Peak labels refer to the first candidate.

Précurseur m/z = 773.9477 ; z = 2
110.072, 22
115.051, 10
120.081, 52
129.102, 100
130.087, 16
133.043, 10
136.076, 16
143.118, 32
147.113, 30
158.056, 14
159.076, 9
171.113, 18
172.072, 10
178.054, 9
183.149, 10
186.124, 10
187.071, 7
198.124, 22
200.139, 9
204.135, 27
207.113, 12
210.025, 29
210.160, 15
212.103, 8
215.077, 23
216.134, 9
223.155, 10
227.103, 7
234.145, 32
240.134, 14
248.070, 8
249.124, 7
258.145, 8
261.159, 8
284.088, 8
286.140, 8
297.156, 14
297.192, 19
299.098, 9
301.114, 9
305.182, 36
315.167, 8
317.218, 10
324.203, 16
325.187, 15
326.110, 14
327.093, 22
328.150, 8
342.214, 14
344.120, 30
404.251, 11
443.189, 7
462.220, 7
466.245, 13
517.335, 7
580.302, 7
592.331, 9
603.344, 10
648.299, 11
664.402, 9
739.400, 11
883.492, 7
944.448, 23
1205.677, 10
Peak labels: y1 (147.11), y2 (234.15), y3 (305.18), y4 (404.25), y5 (517.34), y6 (664.40), y11 (1205.68), y11^2 (603.34), b3 (342.21), b8 (883.49), y1-H2O (129.10), y1-NH3 (130.09), y2-H2O (216.13), b2-H2O (210.16), b3-H2O (324.20), b3-NH3 (325.19), VAS-H2O internal (240.13), VAS internal (258.15), PET internal (328.15), immonium F (120.08)
Hits:
  KVNPETTLFLVASK (99%)
Elemental formula: C71H119N17O21
Calculated mass: 1545.8766 Da
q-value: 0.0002
Species: Vibrio anguillarum
Neutral mass: 1545.881 Da
Residues whose order the peaks leave open: K1-N3, P4-L8

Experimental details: Organism: Vibrio anguillarum. The protease here was trypsin. Spectra were acquired by HCD fragmentation; the instrument was Q Exactive.